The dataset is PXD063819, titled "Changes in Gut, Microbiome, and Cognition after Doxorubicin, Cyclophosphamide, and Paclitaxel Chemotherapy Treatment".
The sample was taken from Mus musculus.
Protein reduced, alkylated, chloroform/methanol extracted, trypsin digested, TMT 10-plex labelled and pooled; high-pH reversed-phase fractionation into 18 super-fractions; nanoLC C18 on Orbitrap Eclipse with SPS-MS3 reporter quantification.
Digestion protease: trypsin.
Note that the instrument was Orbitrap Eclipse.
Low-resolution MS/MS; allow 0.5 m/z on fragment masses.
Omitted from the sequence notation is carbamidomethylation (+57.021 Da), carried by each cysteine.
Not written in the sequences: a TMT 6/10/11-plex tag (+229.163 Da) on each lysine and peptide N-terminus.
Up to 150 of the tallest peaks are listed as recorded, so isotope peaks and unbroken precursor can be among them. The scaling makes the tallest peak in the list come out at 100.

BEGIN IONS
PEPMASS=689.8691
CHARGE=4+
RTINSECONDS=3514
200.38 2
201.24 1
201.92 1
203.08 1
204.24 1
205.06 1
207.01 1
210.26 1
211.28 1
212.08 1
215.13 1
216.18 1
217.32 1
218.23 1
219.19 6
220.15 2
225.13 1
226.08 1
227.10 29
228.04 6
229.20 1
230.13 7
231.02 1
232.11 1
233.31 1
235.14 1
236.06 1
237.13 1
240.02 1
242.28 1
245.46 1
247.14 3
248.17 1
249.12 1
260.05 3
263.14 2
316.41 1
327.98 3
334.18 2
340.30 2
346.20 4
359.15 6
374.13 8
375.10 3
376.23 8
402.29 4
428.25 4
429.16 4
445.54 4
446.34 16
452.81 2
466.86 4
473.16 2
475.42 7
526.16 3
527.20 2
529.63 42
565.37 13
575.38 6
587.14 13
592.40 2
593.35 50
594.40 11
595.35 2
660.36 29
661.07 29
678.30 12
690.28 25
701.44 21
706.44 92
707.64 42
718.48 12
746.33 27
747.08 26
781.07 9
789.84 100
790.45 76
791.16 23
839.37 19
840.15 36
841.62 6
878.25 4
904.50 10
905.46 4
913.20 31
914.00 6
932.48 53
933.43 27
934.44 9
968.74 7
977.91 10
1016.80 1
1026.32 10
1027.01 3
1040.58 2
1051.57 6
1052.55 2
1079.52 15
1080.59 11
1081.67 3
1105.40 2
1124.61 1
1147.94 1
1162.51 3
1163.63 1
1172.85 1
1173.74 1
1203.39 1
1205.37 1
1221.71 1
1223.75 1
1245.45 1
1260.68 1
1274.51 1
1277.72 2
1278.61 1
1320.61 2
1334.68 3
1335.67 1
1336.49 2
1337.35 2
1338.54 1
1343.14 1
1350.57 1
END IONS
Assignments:
| m/z | ion |
|---|---|
| 376.23 | y1 |
| 475.42 | y2 |
| 701.44 | y4 |
| 529.63 | y7++ |
| 587.14 | y8++ |
| 660.36 | y9++ |
| 746.33 | y11++ |
| 789.84 | y12++ |
| 839.37 | y13++ |
| 913.20 | y14++ |
| 977.91 | y15++ |
| 1026.32 | y16++ |
| 359.15 | b1 |
| 446.34 | b2 |
| 593.35 | b3 |
| 706.44 | b4 |
| 932.48 | b6 |
| 1079.52 | b7 |
| 781.07 | y12-H2O++ |
| 428.25 | b2-H2O |
| 575.38 | b3-H2O |
| 565.37 | a3 |
| 1051.57 | a7 |
| 594.40 | b3 13C |
| 933.43 | b6 13C |
| 1080.59 | b7 13C |
Best match: ESFLPEFVSGDFDSIRPEVK
Est. probability: 99%
Also possible: none
Mods: only the fixed ones
Formula: C121[13C]8H196N26[15N]2O38
Calculated monoisotopic mass: 2755.4474 Da
Mass error: -0.1 ppm
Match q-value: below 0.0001
Precursor neutral mass: 2755.447 Da
Order not shown by the fragments: G10-D11, S14-R16, P17-E18